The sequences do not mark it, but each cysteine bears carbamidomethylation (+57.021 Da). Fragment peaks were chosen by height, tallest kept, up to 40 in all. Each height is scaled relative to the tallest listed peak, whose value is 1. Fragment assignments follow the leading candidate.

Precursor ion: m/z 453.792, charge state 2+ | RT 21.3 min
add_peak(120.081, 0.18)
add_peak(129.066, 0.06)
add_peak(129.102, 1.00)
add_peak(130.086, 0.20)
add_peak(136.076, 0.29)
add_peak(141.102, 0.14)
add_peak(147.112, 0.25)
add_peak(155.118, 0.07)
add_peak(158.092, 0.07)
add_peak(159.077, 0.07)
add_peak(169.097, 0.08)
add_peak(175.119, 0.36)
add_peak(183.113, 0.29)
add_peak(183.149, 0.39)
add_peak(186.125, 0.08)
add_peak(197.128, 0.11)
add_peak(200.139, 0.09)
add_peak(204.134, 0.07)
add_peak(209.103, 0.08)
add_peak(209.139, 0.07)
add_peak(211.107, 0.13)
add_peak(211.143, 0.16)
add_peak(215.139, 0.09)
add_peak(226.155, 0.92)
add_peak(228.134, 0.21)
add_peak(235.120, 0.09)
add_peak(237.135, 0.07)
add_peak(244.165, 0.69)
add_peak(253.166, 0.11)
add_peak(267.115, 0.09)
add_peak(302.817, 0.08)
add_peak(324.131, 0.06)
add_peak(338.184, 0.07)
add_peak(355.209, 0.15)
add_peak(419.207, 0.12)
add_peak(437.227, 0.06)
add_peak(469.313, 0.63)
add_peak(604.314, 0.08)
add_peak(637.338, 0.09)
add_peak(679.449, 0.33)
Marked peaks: 147.11 [y1 +K], 244.17 [y2 +P], 469.31 [y4 +PK], 679.45 [y6 +PL], 228.13 [b2 +IN], 129.10 [y1-H2O], 130.09 [y1-NH3], 226.16 [y2-H2O], 211.11 [b2-NH3], 200.14 [a2]
Proposed peptide: INPLPKPK 0.99
Formula: C43H75N11O10
Monoisotopic mass: 905.5698 Da
Explained intensity: 54%
Bond coverage: 4 of 7

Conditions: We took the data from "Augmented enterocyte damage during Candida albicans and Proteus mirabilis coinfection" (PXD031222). The study's record names Candida albicans and Proteus mirabilis HI4320. The sample: strain: HI4320; medium: KBM cell culture medium; treatment: none (unconditioned medium); time: 5 h. Digested with trypsin. Source instrument: Q Exactive HF.